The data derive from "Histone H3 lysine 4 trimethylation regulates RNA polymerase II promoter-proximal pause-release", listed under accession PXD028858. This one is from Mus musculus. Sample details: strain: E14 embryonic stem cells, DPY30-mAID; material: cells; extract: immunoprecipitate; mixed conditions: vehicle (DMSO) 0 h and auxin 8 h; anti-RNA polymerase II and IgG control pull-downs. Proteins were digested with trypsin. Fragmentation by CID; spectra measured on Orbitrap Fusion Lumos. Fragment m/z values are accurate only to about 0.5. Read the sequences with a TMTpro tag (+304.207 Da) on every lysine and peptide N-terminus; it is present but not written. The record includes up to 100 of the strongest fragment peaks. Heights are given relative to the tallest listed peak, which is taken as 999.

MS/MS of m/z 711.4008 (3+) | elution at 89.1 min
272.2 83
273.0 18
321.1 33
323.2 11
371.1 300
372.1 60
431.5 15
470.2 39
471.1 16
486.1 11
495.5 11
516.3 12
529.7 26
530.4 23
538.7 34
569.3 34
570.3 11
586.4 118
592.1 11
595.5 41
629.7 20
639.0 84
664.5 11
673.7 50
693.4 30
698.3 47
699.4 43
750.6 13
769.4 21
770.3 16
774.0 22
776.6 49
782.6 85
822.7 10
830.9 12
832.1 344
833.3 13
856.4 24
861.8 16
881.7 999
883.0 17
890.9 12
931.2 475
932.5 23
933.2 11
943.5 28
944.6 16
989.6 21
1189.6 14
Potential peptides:
1) TVNELQSLSSAEVVVPR, 0.90
Intensity explained: 84%; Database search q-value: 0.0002; Source protein: Insulin-like growth factor 2 mRNA-binding protein 3 (Igf2bp3, Q9CPN8); Residues whose order the peaks leave open: T1-Q6, P16-R17
Peak annotations:
mz,ion
881.7,b14^2+
931.2,b15^2+
832.1,b13^2+
371.1,y3
586.4,b8-H2O^2+
782.6,b12^2+
639.0,b9^2+
272.2,y2
372.1,y3 iso1
698.3,y6
595.5,b8^2+
470.2,y4
538.7,b7^2+
569.3,y5
943.5,y9
856.4,y8
989.6,b6
769.4,y7
944.6,y9 iso1
471.1,y4 iso1
1189.6,b8
570.3,y5 iso1